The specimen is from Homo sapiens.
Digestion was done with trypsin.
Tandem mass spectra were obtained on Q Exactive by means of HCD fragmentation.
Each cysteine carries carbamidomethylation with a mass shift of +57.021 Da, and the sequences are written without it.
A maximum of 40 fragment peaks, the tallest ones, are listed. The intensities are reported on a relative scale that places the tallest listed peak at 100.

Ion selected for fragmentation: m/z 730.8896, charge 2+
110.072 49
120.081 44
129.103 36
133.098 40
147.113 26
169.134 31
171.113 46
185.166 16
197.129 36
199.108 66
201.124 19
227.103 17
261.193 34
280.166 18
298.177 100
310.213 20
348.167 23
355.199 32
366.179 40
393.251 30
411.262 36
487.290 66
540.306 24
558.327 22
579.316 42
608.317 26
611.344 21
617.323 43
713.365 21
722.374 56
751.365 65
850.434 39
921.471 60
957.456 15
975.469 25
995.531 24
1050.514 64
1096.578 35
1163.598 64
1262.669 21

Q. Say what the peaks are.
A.
y1	147.113
y3	393.251
y5	579.316
y7	751.365
y8	850.434
y9	921.471
y10	1050.514
y11	1163.598
y12	1262.669
b2	199.108
b3	298.177
b4	411.262
b5	540.306
b6	611.344
y1-H2O	129.103
b3-H2O	280.166
a2	171.113
precursor-NH3++	722.374
internal-PV-CO	169.134
internal-PV	197.129
internal-PVL	310.213
F immonium	120.081

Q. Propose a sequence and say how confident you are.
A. TPVLEAVGDGEFVK
Probability: 0.99

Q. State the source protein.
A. Phosphoenolpyruvate carboxykinase, cytosolic [GTP] (PCK1, P35558), residues 178 to 191.

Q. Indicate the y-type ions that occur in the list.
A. y1, y3, y5, y7, y8, y9, y10, y11 and y12.

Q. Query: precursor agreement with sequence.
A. The mass error is +6.0 ppm, as the calculated m/z is 730.8852.

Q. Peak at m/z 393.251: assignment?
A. m/z 393.251: y3, the last 3 residues (FVK), charge 1+.